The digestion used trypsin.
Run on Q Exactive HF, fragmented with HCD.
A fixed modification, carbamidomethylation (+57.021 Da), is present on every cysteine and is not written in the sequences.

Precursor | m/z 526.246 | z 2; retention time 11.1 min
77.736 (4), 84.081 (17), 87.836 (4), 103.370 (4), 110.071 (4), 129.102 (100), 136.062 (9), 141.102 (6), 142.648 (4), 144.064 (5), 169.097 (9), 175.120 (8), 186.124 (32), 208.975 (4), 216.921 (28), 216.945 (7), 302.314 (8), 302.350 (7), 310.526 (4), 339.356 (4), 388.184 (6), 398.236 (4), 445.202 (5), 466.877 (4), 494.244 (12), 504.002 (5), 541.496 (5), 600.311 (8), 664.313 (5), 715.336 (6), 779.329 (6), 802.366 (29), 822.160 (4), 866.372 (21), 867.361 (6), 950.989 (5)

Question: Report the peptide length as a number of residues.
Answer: 9 amino acid residues.

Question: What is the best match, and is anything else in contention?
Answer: GKSDNEVM[+15.9949]R (confidence 0.99)

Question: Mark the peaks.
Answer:
  186.124 b2
  866.372 y7
  84.081 K-NH3 immonium
  169.097 b2-NH3
  175.120 y1
  600.311 y5-CH4SO
  388.184 b4
  715.336 y6-CH4SO
  779.329 y6
  664.313 y5

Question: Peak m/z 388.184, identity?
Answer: The ion at m/z 388.184 is b4, corresponding to the first 4 residues (GKSD), charge 1+.

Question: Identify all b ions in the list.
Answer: b2 and b4.